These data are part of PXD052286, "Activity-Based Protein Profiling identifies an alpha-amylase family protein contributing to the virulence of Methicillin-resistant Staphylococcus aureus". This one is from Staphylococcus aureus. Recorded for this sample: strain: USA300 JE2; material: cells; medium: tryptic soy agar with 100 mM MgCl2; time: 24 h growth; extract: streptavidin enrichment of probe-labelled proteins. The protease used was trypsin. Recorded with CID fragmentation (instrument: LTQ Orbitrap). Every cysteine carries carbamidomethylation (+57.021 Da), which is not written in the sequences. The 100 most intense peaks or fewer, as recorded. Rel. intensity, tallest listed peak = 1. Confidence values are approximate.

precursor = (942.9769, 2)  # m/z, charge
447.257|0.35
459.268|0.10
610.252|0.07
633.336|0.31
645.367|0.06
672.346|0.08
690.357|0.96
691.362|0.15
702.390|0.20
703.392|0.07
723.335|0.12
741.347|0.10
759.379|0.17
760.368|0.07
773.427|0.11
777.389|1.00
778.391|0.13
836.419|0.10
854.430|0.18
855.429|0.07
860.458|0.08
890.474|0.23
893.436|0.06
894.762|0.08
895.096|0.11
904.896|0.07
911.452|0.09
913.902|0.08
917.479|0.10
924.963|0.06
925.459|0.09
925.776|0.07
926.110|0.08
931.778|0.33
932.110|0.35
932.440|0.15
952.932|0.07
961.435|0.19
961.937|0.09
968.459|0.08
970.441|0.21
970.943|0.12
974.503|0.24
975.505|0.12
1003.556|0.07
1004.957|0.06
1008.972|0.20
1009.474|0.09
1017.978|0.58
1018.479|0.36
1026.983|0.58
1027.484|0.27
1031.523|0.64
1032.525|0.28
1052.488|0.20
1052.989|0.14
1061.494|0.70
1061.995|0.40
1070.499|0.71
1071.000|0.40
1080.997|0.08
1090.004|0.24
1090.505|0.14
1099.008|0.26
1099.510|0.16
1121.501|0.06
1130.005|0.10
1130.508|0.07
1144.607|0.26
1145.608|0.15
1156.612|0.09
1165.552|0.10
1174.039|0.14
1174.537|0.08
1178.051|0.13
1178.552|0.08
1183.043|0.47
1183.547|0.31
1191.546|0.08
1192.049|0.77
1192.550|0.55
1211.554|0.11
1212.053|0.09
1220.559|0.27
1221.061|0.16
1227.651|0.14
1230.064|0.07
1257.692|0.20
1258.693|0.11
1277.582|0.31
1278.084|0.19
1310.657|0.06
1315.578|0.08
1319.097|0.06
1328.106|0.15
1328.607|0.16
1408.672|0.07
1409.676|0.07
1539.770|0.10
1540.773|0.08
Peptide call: SYDYVIIGGGSAGSVLGNR (prob. 99%)
Mass error: +0.8 ppm; Cleavages seen: 11 of 18; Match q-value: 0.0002; Species: Staphylococcus aureus; Order not fixed by the main ion series: S1-V5, S14-V15, G17-R19
Assignments: 459.268 y4, 610.252 b5-18, 645.367 y6, 702.390 y7, 703.392 y7 isotope, 723.335 b6-18, 741.347 b6, 773.427 y8, 836.419 b7-18, 854.430 b7, 855.429 b7 isotope, 860.458 y9, 893.436 b8-18, 911.452 b8, 917.479 y10, 974.503 y11, 975.505 y11 isotope, 1031.523 y12, 1032.525 y12 isotope, 1144.607 y13, 1145.608 y13 isotope, 1165.552 b12-18, 1257.692 y14, 1258.693 y14 isotope, 1408.672 b15-18, 1409.676 b15-18 isotope, 1539.770 b16, 1540.773 b16 isotope